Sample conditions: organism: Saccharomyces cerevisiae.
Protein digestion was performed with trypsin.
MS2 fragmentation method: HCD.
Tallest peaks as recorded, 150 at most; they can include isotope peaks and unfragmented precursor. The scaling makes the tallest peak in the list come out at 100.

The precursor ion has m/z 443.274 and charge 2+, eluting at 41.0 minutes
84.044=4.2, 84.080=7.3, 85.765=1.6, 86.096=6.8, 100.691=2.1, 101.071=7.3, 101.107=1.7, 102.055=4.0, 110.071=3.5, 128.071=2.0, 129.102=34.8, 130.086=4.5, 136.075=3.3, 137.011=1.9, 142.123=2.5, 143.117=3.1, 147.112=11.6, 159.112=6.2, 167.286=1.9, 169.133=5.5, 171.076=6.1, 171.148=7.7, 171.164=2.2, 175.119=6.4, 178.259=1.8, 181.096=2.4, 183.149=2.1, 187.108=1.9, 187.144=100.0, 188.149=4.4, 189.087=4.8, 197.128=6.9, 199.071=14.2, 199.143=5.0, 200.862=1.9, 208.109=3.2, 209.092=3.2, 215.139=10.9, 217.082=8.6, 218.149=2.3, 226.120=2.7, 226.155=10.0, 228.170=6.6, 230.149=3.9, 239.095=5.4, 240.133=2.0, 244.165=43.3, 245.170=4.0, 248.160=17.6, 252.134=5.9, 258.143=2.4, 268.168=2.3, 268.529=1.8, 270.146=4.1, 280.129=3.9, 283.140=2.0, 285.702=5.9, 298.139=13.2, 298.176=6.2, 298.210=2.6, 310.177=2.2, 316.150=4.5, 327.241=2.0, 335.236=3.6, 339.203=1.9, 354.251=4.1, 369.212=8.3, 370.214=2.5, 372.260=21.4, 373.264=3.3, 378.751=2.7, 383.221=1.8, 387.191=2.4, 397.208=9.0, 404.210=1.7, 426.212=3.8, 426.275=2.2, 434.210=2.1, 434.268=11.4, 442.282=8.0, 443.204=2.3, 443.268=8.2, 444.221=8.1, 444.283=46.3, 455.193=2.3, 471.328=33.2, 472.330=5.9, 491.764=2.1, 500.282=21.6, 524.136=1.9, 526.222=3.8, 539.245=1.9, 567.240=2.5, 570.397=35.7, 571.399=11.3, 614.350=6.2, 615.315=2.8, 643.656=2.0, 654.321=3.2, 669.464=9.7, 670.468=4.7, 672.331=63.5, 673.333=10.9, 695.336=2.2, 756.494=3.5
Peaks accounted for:
| m/z | ion |
|---|---|
| 147.11 | y(1) +K |
| 244.17 | y(2) +P |
| 372.26 | y(3) +K |
| 471.33 | y(4) +V |
| 570.40 | y(5) +V |
| 285.70 | y(5)(2+) |
| 669.46 | y(6) +V |
| 335.24 | y(6)(2+) |
| 756.49 | y(7) +S |
| 378.75 | y(7)(2+) |
| 217.08 | b(2) +ES |
| 316.15 | b(3) +V |
| 129.10 | y(1)-H2O |
| 130.09 | y(1)-NH3 |
| 226.16 | y(2)-H2O |
| 354.25 | y(3)-H2O |
| 199.07 | b(2)-H2O |
| 298.14 | b(3)-H2O |
| 397.21 | b(4)-H2O |
| 102.06 | a(1) |
| 189.09 | a(2) |
| 434.27 | parent-H2O(2+) |
| 298.21 | VVV internal |
| 327.24 | VVK internal |
| 84.04 | imm(E-H2O) |
| 84.08 | imm(K-NH3) |
| 101.11 | imm(K) |
| 245.17 | y(2)+i |
| 373.26 | y(3)+i |
| 472.33 | y(4)+i |
| 571.40 | y(5)+i |
| 670.47 | y(6)+i |
ID: ESVVVKPK (almost certain, 99%)
Chemical formula: C40H72N10O12 | Matched intensity: 40% | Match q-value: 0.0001 | Observed mass: 884.533 Da | Order not shown by the fragments: none